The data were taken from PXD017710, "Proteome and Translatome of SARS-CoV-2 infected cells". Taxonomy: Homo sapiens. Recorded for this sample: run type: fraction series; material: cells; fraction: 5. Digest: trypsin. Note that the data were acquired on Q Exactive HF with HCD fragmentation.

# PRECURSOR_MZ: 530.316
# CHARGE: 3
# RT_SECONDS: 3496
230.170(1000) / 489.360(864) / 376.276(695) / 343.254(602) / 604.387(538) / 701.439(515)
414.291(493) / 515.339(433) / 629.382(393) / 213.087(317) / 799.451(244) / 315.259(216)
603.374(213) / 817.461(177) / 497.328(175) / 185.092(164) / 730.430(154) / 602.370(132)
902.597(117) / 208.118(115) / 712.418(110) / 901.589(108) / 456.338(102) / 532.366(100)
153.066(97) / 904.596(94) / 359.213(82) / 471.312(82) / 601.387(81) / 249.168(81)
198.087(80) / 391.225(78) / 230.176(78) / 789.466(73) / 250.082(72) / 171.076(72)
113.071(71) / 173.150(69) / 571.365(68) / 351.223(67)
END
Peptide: (+229.16)-LATNTSAPDLK(+229.16)
P(correct): 99%
Other candidates: none found
Mods: a TMT 6/10/11-plex tag on the N-terminus and a TMT 6/10/11-plex tag on K11
Formula: C64[13C]8H123N15[15N]2O22
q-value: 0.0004
From protein: Microtubule-associated protein 4 (MAP4, P27816)
Residues: 923-933
Species: Homo sapiens
Identified fragments: int(PD-CO) = 185.092; int(PD) = 213.087; cleaved tag = 230.170; a1 = 315.259; b1 = 343.254; y4^2+ = 351.223; y1 = 376.276; b2 = 414.291; y2 = 489.360; b3-H2O = 497.328; b3 = 515.339; a4 = 601.387; y3 = 604.387; b4 = 629.382; y4 = 701.439; b5-H2O = 712.418; b5 = 730.430; a6 = 789.466; b6-H2O = 799.451; b6 = 817.461